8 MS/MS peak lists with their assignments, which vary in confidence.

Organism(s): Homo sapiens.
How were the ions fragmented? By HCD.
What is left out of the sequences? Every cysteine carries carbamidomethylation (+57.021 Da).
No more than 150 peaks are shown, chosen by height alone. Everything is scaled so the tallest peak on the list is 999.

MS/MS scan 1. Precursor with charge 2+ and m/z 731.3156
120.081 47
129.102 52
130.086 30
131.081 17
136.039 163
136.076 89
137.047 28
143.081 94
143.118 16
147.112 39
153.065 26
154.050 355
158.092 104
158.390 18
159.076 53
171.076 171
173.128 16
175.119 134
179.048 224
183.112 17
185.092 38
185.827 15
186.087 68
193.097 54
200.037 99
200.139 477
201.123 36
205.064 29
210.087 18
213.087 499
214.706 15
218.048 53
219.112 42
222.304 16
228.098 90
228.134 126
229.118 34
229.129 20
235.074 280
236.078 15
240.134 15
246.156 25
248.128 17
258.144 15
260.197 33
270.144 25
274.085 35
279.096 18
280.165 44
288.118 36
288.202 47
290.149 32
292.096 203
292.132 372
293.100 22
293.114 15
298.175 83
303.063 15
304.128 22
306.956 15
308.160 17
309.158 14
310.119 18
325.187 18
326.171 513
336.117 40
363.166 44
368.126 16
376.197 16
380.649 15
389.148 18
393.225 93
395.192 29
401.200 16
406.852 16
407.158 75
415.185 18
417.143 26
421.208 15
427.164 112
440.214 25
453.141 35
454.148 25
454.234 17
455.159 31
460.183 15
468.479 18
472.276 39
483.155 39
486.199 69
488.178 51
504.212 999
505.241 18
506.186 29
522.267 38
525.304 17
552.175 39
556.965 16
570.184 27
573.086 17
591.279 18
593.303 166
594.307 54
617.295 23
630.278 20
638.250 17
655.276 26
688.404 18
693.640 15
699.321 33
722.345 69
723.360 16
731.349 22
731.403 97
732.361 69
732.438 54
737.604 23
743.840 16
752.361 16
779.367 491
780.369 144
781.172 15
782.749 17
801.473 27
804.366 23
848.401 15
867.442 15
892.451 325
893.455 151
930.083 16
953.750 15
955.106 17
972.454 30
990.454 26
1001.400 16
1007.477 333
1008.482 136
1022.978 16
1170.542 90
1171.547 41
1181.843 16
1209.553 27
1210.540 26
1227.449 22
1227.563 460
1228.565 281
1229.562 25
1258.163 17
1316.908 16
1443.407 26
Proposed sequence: SM(+15.99)GYDLGEAEFAR
Chance of being right: 99%
PTMs: oxidation on M2 | Molecular formula: C62H92N16O23S | Organism: Homo sapiens
Ion assignments: 779.367 is y7, 1227.563 is y11, 1007.477 is y9, 892.451 is y8, 1228.565 is y11 iso1, 235.074 is b2, 292.096 is b3, 171.076 is b2-CH4SO, 593.303 is y5, 893.455 is y8 iso1, 780.369 is y7 iso1, 1008.482 is y9 iso1, 175.119 is y1, 427.164 is a4, 158.092 is y1-NH3, 393.225 is y3, 1170.542 is y10, 228.098 is b3-CH4SO, 136.076 is Y immonium, 722.345 is y6, 594.307 is y5 iso1, 120.081 is F immonium, 1171.547 is y10 iso1, 336.117 is GYD internal, 552.175 is b5-H2O, 483.155 is M(+15.99)GYD internal, 522.267 is y4, 274.085 is b3-H2O, 699.321 is precursor-CH4SO(2+), 455.159 is b4, 506.186 is b5-CH4SO, 1209.553 is y11-H2O, 570.184 is b5, 990.454 is y9-NH3, 1210.540 is y11-NH3, 246.156 is y2, 1229.562 is y11 iso2, 293.100 is b3 iso1, 229.129 is y2-NH3, 415.185 is DLGE internal, 505.241 is y4-NH3, 368.126 is M(+15.99)GY internal, 376.197 is y3-NH3, 236.078 is b2 iso1

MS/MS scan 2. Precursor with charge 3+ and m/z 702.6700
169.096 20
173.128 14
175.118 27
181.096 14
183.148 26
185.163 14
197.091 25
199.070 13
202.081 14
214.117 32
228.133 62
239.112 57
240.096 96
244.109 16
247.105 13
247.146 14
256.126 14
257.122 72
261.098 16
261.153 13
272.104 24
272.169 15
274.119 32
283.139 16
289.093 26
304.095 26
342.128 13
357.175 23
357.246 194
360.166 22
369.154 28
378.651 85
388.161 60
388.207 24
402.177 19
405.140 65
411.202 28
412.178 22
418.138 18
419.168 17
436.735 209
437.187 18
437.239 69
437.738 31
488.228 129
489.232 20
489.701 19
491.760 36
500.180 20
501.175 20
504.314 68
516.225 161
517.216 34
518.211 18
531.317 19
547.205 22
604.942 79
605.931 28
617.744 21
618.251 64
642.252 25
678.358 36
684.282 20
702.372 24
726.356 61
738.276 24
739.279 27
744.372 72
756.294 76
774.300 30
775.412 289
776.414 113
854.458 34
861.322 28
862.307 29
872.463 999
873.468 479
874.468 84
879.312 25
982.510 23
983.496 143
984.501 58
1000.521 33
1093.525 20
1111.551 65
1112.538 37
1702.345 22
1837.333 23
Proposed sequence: (+43.01)-Q(+0.98)PAFSTVPFSQPVCFPPR
Chance of being right: 25%
Next best: (+43.01)-QPAFSTVPFSQ(+0.98)PVCFPPR (10%); (+43.01)-QPAFSTVPFSQPVCFPPR as its M+1 isotope (5%)
Ion assignments for the first candidate: 983.496 is y8-NH3, 984.501 is y8-NH3 iso1, 1000.521 is y8, 175.118 is y1, 388.207 is y6(2+), 272.169 is y2

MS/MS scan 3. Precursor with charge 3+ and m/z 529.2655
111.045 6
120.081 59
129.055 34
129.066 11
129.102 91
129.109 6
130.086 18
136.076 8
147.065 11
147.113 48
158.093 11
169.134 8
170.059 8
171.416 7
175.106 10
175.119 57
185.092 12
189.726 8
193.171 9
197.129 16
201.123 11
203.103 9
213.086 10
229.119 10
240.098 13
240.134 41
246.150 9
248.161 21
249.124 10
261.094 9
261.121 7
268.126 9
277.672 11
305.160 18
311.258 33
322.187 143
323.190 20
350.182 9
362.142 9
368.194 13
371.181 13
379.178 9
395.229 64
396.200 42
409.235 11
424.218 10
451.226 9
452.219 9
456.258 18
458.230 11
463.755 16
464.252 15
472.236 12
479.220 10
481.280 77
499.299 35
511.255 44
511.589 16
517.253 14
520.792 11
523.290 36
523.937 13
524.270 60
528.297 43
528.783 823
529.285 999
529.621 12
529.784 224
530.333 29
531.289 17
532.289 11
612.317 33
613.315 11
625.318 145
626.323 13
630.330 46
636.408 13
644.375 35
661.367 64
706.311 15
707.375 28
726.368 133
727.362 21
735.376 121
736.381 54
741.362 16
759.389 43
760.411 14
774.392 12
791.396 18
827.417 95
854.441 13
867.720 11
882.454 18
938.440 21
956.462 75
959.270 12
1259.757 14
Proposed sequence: EKQLMETTTEFTK
Chance of being right: 99%
PTMs: none | Molecular formula: C68H112N16O25S | Organism: Homo sapiens
Ion assignments: 625.318 is y5, 726.368 is y6, 827.417 is y7, 129.102 is y1-H2O, 481.280 is b4-H2O, 956.462 is y8, 395.229 is y3, 524.270 is y4, 120.081 is F immonium, 147.113 is y1, 630.330 is b5, 240.134 is b2-H2O, 612.317 is b5-H2O, 938.440 is y8-H2O, 248.161 is y2, 130.086 is y1-NH3, 741.362 is b6-H2O, 368.194 is b3-H2O, 626.323 is y5 iso1, 371.181 is b6-H2O(2+), 185.092 is b3-NH3(2+), 472.236 is b8-H2O(2+), 613.315 is b5-H2O iso1, 249.124 is FT internal, 175.106 is TT-CO internal, 203.103 is TT internal

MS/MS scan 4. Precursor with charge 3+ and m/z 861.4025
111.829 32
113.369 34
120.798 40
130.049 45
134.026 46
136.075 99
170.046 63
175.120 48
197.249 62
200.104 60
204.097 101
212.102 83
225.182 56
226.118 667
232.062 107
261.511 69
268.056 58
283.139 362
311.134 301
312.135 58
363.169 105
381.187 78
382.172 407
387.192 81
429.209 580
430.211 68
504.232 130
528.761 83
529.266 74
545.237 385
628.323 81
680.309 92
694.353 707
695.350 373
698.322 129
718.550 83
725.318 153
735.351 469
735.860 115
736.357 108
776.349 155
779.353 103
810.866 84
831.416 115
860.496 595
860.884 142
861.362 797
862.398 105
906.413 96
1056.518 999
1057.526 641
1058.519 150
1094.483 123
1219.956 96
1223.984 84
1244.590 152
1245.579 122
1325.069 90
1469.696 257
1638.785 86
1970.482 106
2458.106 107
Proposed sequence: QQAAYYAQTSPQGMPQHPPAPQGQ as its M+1 isotope
Chance of being right: 90%
PTMs: none | Molecular formula: C112H165N33O36S | Organism: Homo sapiens
Ion assignments: 1056.518 is y10, 694.353 is y7, 226.118 is PQ internal, 1057.526 is y10 iso1, 429.209 is y4, 735.351 is y14(2+), 382.172 is b4-NH3, 545.237 is b5-NH3, 695.350 is y7 iso1, 283.139 is PQG internal, 311.134 is b3-NH3, 1469.696 is y14, 725.318 is b6, 1244.590 is y12, 1094.483 is b10-H2O, 831.416 is y8, 363.169 is YAQ internal, 204.097 is y2, 136.075 is Y immonium, 906.413 is b8-H2O, 528.761 is y10(2+), 628.323 is PQHPPA internal, 381.187 is b4-H2O, 529.266 is y10(2+) iso1, 430.211 is y4 iso1, 200.104 is QA internal, 312.135 is b3-NH3 iso1, 130.049 is y1-NH3

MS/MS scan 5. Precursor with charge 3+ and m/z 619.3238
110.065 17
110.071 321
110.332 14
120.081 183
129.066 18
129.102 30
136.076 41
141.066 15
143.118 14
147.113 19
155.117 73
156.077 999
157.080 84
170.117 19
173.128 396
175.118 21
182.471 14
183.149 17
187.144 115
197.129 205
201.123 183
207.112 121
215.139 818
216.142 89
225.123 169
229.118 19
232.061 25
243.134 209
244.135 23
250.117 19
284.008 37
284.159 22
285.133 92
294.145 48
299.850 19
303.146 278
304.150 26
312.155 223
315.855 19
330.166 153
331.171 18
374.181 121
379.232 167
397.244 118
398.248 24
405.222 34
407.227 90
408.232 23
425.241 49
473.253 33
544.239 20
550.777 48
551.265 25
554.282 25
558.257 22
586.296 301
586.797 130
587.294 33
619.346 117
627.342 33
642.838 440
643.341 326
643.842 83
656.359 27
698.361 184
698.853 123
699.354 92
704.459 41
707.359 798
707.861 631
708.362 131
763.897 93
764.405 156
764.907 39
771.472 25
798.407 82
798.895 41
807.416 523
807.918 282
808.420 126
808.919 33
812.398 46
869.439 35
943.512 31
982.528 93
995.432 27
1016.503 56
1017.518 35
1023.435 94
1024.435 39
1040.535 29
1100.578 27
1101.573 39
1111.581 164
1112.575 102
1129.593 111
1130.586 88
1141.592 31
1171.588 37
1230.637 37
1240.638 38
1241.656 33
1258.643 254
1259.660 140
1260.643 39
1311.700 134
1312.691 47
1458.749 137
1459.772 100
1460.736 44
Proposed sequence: ELSIELANIRDEVAFH
Chance of being right: 99%
PTMs: none | Molecular formula: C82H130N22O27 | Organism: Homo sapiens
Ion assignments: 156.077 is y1, 215.139 is a2, 707.359 is y12(2+), 707.861 is y12(2+) iso1, 807.416 is y14(2+), 642.838 is y11(2+), 173.128 is LS-CO internal, 643.341 is y11(2+) iso1, 110.071 is H immonium, 586.296 is y10(2+), 807.918 is y14(2+) iso1, 303.146 is y2, 312.155 is b3-H2O, 243.134 is b2, 698.361 is y12-H2O(2+), 120.081 is F immonium, 201.123 is LS internal, 225.123 is b2-H2O, 764.405 is y13(2+) iso1, 330.166 is b3, 708.362 is y12(2+) iso2, 586.797 is y10(2+) iso1, 808.420 is y14(2+) iso2, 374.181 is y3, 763.897 is y13(2+), 285.133 is y2-H2O, 216.142 is a2 iso1, 157.080 is y1 iso1, 643.842 is y11(2+) iso2, 798.407 is y14-H2O(2+), 425.241 is b4-H2O, 550.777 is y9(2+), 764.907 is y13(2+) iso2, 1171.588 is y10, 808.919 is y14(2+) iso3, 473.253 is y4, 587.294 is y10(2+) iso2, 304.150 is y2 iso1, 554.282 is b5-H2O, 244.135 is b2 iso1, 229.118 is EV internal, 331.171 is b3 iso1

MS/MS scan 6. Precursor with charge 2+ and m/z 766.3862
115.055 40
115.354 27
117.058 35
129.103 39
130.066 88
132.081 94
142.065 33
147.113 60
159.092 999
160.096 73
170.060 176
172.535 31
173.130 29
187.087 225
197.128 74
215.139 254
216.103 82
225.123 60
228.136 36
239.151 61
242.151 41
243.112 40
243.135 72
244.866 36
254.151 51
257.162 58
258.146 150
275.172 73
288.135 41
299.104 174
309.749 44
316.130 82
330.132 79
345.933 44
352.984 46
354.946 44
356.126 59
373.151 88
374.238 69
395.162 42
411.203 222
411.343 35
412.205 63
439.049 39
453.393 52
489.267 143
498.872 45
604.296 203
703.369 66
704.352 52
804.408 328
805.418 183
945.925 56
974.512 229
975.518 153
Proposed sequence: ELWEGLTVDDVQK
Chance of being right: 99%
PTMs: none | Molecular formula: C68H106N16O24 | Organism: Homo sapiens
Ion assignments: 159.092 is W immonium, 804.408 is y7, 215.139 is a2, 974.512 is y9, 411.203 is b3-H2O, 604.296 is y5, 805.418 is y7 iso1, 975.518 is y9 iso1, 258.146 is y2-NH3, 489.267 is y4, 373.151 is WEG internal, 316.130 is WE internal, 330.132 is VDD internal, 275.172 is y2, 160.096 is W immonium iso1, 243.135 is b2, 374.238 is y3, 703.369 is y6, 412.205 is b3-H2O iso1, 147.113 is y1, 225.123 is b2-H2O, 257.162 is y2-H2O, 288.135 is WE-CO internal, 129.103 is y1-H2O, 228.136 is VQ internal

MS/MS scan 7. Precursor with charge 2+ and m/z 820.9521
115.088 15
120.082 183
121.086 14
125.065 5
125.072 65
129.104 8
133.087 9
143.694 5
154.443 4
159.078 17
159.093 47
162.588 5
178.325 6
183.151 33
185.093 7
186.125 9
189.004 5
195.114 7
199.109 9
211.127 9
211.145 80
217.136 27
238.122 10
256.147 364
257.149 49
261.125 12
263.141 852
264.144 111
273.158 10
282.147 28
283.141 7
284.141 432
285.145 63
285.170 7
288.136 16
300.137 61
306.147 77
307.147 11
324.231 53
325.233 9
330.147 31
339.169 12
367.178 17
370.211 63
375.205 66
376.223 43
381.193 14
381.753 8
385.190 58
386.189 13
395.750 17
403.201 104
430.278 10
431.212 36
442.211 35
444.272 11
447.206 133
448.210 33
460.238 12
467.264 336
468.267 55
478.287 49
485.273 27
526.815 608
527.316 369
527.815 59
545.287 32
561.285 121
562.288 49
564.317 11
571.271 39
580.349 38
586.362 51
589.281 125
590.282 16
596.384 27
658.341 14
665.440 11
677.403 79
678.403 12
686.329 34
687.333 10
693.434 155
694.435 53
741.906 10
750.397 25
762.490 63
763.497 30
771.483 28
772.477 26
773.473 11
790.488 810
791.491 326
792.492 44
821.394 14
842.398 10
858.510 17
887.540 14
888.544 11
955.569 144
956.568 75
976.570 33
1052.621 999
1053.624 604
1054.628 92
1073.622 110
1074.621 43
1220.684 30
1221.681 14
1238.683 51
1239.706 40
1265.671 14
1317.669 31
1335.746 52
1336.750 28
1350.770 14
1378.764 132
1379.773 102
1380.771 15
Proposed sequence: TGFPWPPSGKPLLPF
Chance of being right: 99%
PTMs: none | Molecular formula: C83H117N17O18 | Organism: Homo sapiens
Ion assignments: 1052.621 is y10, 263.141 is y2, 526.815 is y10(2+), 1053.624 is y10 iso1, 284.141 is PW internal, 527.316 is y10(2+) iso1, 256.147 is PW-CO internal, 467.264 is PPSGK internal, 120.082 is F immonium, 955.569 is y9, 1378.764 is b13, 589.281 is b5, 561.285 is a5, 264.144 is y2 iso1, 403.201 is b4, 1379.773 is b13 iso1, 1054.628 is y10 iso2, 211.145 is PL internal, 306.147 is b3, 956.568 is y9 iso1, 375.205 is a4, 370.211 is PSGK internal, 285.145 is PW internal iso1, 527.815 is y10(2+) iso2, 385.190 is b4-H2O, 468.267 is PPSGK internal iso1, 324.231 is PLL internal, 1335.746 is y12, 586.362 is y5, 562.288 is a5 iso1, 257.149 is PW-CO internal iso1, 478.287 is y9(2+), 159.093 is W immonium, 376.223 is y3, 571.271 is b5-H2O, 580.349 is PSGKPL internal, 431.212 is FPW internal, 686.329 is b6, 183.151 is PL-CO internal, 1220.684 is y11-H2O, 282.147 is PPS internal, 1336.750 is y12 iso1, 771.483 is y7, 159.078 is b2, 858.510 is y8, 288.136 is b3-H2O, 590.282 is b5 iso1, 1380.771 is b13 iso2, 1221.681 is y11-H2O iso1, 1350.770 is a13, 658.341 is a6, 121.086 is F immonium iso1, 1265.671 is b12, 381.193 is PWP internal, 386.189 is b4-H2O iso1, 339.169 is PPSG internal, 564.317 is PPSGKP internal, 307.147 is b3 iso1, 741.906 is y13(2+), 687.333 is b6 iso1, 273.158 is SGK internal, 186.125 is GK internal, 325.233 is PLL internal iso1, 185.093 is PS internal, 195.114 is PP internal

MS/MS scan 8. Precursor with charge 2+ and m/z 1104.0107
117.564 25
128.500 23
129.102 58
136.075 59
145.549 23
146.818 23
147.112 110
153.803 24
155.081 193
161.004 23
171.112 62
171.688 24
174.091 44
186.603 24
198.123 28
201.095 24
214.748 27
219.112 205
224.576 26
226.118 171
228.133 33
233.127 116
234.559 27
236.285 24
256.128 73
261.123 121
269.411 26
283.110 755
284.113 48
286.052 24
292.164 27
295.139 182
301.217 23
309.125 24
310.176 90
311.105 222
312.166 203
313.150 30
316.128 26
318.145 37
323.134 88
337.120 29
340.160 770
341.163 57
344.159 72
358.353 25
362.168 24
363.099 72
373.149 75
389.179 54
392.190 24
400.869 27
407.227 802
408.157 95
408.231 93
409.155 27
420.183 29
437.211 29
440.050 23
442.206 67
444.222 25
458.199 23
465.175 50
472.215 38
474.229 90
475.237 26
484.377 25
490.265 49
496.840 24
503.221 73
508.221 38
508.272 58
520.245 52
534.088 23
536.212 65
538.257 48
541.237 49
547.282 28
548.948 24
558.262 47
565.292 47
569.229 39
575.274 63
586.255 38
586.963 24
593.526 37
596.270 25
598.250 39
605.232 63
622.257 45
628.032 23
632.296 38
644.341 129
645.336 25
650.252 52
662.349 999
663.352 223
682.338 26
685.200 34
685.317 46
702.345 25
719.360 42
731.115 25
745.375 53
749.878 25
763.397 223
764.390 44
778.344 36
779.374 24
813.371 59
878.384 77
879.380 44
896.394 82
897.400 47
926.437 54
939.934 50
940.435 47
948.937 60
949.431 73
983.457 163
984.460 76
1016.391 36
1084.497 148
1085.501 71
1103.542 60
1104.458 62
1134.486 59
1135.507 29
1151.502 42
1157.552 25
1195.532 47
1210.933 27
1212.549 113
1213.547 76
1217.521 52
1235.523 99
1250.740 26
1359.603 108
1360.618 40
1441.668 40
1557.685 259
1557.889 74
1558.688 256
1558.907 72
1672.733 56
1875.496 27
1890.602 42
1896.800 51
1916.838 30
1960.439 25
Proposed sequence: M(+15.99)YPGANPTFQTGYTPGTPYK
Chance of being right: 99%
PTMs: oxidation on M1 | Molecular formula: C101H143N23O31S | Organism: Homo sapiens
Ion assignments: 662.349 is y6, 407.227 is y3, 340.160 is PGAN internal, 283.110 is a2, 763.397 is y7, 663.352 is y6 iso1, 311.105 is b2, 295.139 is NPT-H2O internal, 226.118 is PGA internal, 644.341 is y6-H2O, 147.112 is y1, 408.157 is b3, 408.231 is y3 iso1, 310.176 is y2, 474.229 is PTFQ internal, 256.128 is TPG internal, 344.159 is b3-CH4SO, 536.212 is b5, 136.075 is Y immonium, 129.102 is y1-H2O, 508.272 is y4, 341.163 is PGAN internal iso1, 389.179 is YPGA internal, 745.375 is y7-H2O, 650.252 is b6, 465.175 is b4, 490.265 is y4-H2O, 284.113 is a2 iso1, 538.257 is PGANPT internal, 565.292 is y5, 472.215 is b5-CH4SO, 508.221 is a5, 586.255 is b6-CH4SO, 318.145 is YPG internal, 313.150 is NPT internal, 437.211 is PGANP internal, 547.282 is y5-H2O, 292.164 is y2-H2O, 475.237 is PTFQ internal iso1, 779.374 is y14(2+), 362.168 is YTP internal